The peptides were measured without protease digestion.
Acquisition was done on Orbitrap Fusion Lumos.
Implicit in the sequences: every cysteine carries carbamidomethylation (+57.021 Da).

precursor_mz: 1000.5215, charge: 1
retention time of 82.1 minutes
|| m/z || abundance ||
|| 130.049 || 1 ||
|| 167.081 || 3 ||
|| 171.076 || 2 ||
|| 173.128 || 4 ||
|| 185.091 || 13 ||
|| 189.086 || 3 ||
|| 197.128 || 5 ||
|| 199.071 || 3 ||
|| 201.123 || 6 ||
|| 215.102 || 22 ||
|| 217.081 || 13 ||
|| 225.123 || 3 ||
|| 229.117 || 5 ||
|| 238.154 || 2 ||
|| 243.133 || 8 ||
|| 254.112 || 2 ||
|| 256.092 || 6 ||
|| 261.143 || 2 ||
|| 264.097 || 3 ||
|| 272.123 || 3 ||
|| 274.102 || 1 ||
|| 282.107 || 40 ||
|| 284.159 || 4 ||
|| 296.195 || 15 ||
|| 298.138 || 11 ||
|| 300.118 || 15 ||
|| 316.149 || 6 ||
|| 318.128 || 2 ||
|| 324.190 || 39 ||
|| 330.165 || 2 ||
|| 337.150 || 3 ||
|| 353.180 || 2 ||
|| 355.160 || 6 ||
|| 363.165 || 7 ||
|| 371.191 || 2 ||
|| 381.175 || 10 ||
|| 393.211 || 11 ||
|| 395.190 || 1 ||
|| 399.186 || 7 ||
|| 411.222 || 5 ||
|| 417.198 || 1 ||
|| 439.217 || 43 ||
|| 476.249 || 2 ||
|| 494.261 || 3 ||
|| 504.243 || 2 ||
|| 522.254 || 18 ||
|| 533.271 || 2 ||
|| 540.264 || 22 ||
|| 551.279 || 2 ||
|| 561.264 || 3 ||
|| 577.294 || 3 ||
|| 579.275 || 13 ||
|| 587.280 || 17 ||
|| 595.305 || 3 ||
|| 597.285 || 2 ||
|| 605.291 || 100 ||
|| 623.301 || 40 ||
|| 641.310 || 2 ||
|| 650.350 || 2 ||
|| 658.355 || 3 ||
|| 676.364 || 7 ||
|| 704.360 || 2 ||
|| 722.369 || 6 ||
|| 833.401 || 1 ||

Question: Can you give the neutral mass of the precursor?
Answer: Neutral mass = 1 × (m/z − 1.00728) = 999.514 Da.

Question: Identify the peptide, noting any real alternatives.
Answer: (-17.03)-QLVDTTVEL (confidence 0.99)

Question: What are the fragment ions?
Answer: 197.128: a_2, 225.123: b_2, 243.133: y_2-H2O, 261.143: y_2, 296.195: a_3, 298.138: internal-VDT-H2O, 300.118: internal-DTT-H2O, 316.149: internal-VDT, 318.128: internal-DTT, 324.190: b_3, 330.165: internal-TVE, 411.222: a_4, 417.198: internal-VDTT, 439.217: b_4, 522.254: b_5-H2O, 540.264: b_5, 623.301: b_6-H2O, 641.310: b_6, 722.369: b_7-H2O

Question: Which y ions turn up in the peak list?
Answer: y2.

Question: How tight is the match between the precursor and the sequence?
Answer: Theory gives m/z 1000.5197; the error is then +1.8 ppm.

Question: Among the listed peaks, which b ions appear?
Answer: b2, b3, b4, b5 and b6.

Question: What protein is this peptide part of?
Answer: Splicing factor 3B subunit 1 (SF3B1, O75533, Homo sapiens), residues 832 to 840.